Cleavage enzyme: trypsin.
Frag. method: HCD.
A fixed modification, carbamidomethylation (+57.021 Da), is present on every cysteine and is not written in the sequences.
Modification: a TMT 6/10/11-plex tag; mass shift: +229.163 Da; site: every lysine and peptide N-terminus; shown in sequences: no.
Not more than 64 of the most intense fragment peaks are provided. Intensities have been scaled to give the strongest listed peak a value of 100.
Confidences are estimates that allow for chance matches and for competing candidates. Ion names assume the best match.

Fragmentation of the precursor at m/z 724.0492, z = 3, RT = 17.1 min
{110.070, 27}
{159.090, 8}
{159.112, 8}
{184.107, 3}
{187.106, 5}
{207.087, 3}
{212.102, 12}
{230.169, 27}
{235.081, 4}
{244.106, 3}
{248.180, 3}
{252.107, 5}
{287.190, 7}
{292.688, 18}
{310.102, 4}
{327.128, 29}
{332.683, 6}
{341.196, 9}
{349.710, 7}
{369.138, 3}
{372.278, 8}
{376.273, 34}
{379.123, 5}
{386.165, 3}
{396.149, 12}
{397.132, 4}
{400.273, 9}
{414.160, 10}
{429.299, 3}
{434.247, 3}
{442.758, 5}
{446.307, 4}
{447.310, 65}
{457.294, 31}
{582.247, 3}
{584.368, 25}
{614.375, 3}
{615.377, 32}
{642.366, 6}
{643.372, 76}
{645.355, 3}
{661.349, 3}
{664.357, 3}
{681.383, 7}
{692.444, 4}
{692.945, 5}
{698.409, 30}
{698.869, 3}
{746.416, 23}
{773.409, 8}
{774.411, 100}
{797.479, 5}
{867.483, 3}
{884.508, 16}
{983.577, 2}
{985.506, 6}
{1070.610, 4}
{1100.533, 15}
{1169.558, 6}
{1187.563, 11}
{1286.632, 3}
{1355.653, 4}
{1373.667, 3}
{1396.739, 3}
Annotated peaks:
mz,ion
110.070,immonium H
159.090,immonium W
159.112,int(SV-CO)
184.107,int(PN-CO)
187.106,int(SV)
212.102,int(PN)
230.169,tag ion
244.106,int(GW)
252.107,int(NH)
287.190,b1
292.688,y3 2+
327.128,int(PND)
341.196,y4-NH3 2+
349.710,y4 2+
372.278,a2
376.273,y1
400.273,b2
414.160,int(PNDS)
429.299,a3
434.247,y6-NH3 2+
442.758,y6 2+
447.310,y2
457.294,b3
584.368,y3
615.377,a4
643.372,b4
681.383,y4-NH3
698.409,y4
698.869,y11 2+
746.416,a5
774.411,b5
797.479,y5
867.483,y6-NH3
884.508,y6
983.577,y7
985.506,b7
1070.610,y8
1100.533,b8
1169.558,b9-H2O
1187.563,b9
1286.632,b10
1355.653,b11-H2O
1373.667,b11
1396.739,y11
Candidate peptides: {"GIGWMPNDSVSVNHAK": "99%"}
Calculated mass: 2169.1407 Da | Explained intensity: 89% | Cleavages seen: 14 of 15 | Order not fixed by the main ion series: P6-N7